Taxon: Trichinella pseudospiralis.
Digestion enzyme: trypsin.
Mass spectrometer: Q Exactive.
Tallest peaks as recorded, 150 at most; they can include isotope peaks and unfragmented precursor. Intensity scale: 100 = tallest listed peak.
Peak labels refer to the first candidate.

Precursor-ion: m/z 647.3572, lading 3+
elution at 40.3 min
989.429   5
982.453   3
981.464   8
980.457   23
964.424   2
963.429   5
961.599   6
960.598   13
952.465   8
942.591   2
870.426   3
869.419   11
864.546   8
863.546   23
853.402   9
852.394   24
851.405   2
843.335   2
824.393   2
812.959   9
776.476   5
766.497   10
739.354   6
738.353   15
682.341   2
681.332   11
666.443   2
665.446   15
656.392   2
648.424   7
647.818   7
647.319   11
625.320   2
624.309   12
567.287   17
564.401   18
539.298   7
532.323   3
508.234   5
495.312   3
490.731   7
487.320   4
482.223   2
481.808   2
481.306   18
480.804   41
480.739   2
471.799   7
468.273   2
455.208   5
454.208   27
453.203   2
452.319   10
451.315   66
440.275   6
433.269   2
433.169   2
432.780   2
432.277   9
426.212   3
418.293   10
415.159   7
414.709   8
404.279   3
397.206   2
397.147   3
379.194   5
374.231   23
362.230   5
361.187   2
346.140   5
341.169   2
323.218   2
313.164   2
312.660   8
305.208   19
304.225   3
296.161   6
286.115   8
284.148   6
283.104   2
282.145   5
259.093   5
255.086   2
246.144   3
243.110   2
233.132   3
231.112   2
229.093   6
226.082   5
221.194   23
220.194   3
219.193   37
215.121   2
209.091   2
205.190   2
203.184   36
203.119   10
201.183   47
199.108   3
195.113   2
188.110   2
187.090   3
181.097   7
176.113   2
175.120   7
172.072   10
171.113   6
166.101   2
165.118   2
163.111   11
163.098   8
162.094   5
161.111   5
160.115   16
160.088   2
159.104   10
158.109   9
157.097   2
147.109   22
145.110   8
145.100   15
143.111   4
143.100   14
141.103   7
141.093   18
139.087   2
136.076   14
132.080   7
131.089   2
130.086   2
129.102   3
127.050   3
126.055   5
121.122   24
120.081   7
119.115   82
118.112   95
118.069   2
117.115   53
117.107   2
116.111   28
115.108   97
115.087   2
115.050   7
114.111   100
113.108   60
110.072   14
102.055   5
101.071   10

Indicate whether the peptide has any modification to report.
Yes, record an iTRAQ 8-plex tag on the N-terminus, methylthio (MMTS) blocking on C1 and an iTRAQ 8-plex tag on K13.

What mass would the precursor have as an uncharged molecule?
Result 1939.050 Da; calc: (m/z − 1.00728) × 3.

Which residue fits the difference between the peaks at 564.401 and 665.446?
The two peaks differ by 101.045; this matches threonine (T), residue mass 101.048.

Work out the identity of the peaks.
{"451.32": "y(1)", "564.40": "y(2)", "665.45": "y(3)", "766.50": "y(4)", "863.55": "y(5)", "432.28": "y(5)²⁺", "960.60": "y(6)", "480.80": "y(6)²⁺", "454.21": "b(1)", "567.29": "b(2)", "624.31": "b(3)", "681.33": "b(4)", "738.35": "b(5)", "852.39": "b(6)", "980.46": "b(7)", "942.59": "y(6)-H2O", "471.80": "y(6)-H2O²⁺", "963.43": "b(7)-NH3", "426.21": "a(1)", "539.30": "a(2)", "952.47": "a(7)", "172.07": "internal GGG", "229.09": "internal GGN", "286.12": "internal GGGN", "296.16": "internal PPT", "397.21": "internal PPTT", "101.07": "imm(Q)", "113.11": "tag reporter", "114.11": "tag reporter", "115.11": "tag reporter", "116.11": "tag reporter", "117.11": "tag reporter", "117.12": "tag reporter", "118.11": "tag reporter", "119.12": "tag reporter", "121.12": "tag reporter", "432.78": "y(5)²⁺ iso1", "452.32": "y(1) iso1", "455.21": "b(1) iso1", "481.31": "y(6)²⁺ iso1", "481.81": "y(6)²⁺ iso2", "666.44": "y(3) iso1", "682.34": "b(4) iso1", "739.35": "b(5) iso1", "853.40": "b(6) iso1", "864.55": "y(5) iso1", "961.60": "y(6) iso1", "964.42": "b(7)-NH3 iso1", "981.46": "b(7) iso1"}

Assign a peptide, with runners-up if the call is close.
(itraq8)-C(mmts)LGGGNQPPTTIK(itraq8)
Confidence in the match: very high, 99%

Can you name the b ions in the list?
b1, b2, b3, b4, b5, b6 and b7.

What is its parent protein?
Uncharacterized protein (T4A_5203, A0A0V1JQJ5), residues 239 to 251 (not unique: other genes encoding it, 2).

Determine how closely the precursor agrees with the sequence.
+0.9 ppm, based on a calculated m/z of 647.3566.

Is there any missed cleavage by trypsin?
Missed sites: 0.